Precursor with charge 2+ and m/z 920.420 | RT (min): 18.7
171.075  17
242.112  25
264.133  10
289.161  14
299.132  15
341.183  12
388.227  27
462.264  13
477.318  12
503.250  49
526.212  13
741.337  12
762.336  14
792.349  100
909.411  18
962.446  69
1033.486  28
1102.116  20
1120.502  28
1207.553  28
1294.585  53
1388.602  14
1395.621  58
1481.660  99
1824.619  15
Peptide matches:
* STQQTSSSAGISSDDVNR | 0.99
Molecular formula: C70H118N24O34; Intensity explained: 66%; Cleavages seen: 11 of 17; Source protein: Uncharacterized protein (PHATRDRAFT_48568, B7G7Q0); Position in protein: 269-286; Measured neutral mass: 1838.825 Da; Residues whose order the peaks leave open: S1-Q3, G10-I11, S12-D14, N17-R18
Marked peaks:
792.349 y7
962.446 y9
1395.621 y14
1294.585 y13
503.250 y4
1207.553 y12
1033.486 y10
1120.502 y11
388.227 y3
171.075 b2-H2O
299.132 b3-H2O
762.336 y15^2
289.161 y2

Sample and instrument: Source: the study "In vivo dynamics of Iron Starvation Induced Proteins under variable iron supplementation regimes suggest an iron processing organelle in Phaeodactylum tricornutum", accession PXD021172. Species of origin: Phaeodactylum tricornutum. The study follows the in vivo localisation of fluorescently tagged iron starvation induced proteins in the diatom Phaeodactylum tricornutum under different iron sources and iron status. A global proteomic analysis compared iron-deficient cells with iron-deficient cells exposed to the siderophore-analogue gallium-desferrichrome (Ga(III)-DFCH) to identify cellular responses to siderophores. Sample conditions: material: cells. Digested with trypsin. Recorded on Q Exactive Plus.